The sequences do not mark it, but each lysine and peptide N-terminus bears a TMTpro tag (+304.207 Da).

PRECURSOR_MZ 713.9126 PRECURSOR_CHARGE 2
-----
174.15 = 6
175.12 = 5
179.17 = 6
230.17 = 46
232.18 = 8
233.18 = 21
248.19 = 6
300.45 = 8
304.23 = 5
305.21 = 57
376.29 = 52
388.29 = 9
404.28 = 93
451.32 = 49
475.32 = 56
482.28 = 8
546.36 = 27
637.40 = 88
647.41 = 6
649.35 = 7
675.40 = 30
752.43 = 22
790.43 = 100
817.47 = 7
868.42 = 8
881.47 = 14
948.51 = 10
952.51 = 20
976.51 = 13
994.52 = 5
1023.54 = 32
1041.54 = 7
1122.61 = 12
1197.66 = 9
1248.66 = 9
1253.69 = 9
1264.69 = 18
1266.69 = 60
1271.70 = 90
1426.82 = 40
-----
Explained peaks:
y1 451.32
y2 637.40
y3 752.43
y4 881.47
y5 952.51
y6 1023.54
b1 404.28
b2 475.32
b3 546.36
b4 675.40
b5 790.43
b6 976.51
a1 376.29
a4 647.41
a6 948.51
p 1426.82
cleaved tag 305.21
Peptide: VAAEDWK
Confidence: very high, 99%
Modified residues: only the fixed ones
Explained intensity: 66%
Bond coverage: 6 of 6
Precursor neutral mass: 1425.811 Da

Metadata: Sample: Homo sapiens. Cleaved with trypsin. The spectra were recorded on Q Exactive HF-X. Processing: isotope clusters collapsed and converted to charge 1; other peaks left as measured.